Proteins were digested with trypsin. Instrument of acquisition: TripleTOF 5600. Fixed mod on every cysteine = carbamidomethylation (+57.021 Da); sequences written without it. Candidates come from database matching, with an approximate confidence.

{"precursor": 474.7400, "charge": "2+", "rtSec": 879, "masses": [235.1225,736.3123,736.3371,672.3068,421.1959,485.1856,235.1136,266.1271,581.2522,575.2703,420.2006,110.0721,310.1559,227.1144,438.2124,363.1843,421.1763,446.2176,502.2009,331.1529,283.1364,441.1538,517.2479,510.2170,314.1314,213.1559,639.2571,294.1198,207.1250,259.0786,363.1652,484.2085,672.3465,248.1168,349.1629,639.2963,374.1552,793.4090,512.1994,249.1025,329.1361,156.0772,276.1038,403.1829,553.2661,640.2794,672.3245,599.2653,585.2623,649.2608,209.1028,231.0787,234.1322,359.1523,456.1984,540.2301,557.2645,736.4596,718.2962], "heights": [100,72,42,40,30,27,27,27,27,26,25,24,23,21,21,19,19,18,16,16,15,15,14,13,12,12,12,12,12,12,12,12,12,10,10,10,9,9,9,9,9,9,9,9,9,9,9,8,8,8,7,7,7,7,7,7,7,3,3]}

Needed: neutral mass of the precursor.
Mass (neutral) 947.465 Da, computed as (m/z − 1.00728) × 2.

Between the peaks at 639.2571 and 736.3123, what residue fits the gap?
A gap of 97.0552 fits proline (P), residue mass 97.0528.

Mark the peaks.
110.0721 immonium H | 156.0772 y1 | 209.1028 y2-H2O | 213.1559 b2 | 227.1144 y2 | 374.1552 y3 | 485.1856 y4-NH3 | 502.2009 y4 | 575.2703 y5-CH4SO | 581.2522 int(PHQM[+15.9949]A) | 639.2571 y5 | 736.3123 y6 | 793.4090 b7

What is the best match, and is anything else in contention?
LVPHQM[+15.9949]AH (prob. 99%)